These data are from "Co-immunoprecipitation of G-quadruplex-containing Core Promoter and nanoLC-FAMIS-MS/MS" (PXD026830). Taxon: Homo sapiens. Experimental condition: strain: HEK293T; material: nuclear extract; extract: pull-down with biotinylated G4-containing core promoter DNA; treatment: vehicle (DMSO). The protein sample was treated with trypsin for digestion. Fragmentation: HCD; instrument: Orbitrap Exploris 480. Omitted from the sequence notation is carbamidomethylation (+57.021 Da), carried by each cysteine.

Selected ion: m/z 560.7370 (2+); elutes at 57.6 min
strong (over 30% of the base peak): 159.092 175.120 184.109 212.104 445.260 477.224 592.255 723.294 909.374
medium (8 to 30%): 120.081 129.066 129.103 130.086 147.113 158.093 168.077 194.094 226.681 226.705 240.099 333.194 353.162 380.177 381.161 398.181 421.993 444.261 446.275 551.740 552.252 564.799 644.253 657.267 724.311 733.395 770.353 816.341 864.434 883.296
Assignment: QT(-18.01)WMDNMGR [0.90]
Mods: dehydration on T2
Mass error: +0.4 ppm
Share of listed intensity explained: 65%
Backbone bonds with an ion: 5 of 8
Measured neutral mass: 1119.459 Da
Order taken from the database: Q1-T2, N6-G8
Assigned peaks: 158.093 -> y(1)-NH3+, 159.092 -> imm W, 175.120 -> y(1)+, 184.109 -> a(2)+, 194.094 -> b(2)-H2O+, 212.104 -> b(2)+, 380.177 -> b(3)-H2O+, 381.161 -> b(3)-NH3+, 398.181 -> b(3)+, 477.224 -> y(4)+, 551.740 -> parent-H2O++, 592.255 -> y(5)+, 644.253 -> b(5)+, 723.294 -> y(6)+, 909.374 -> y(7)+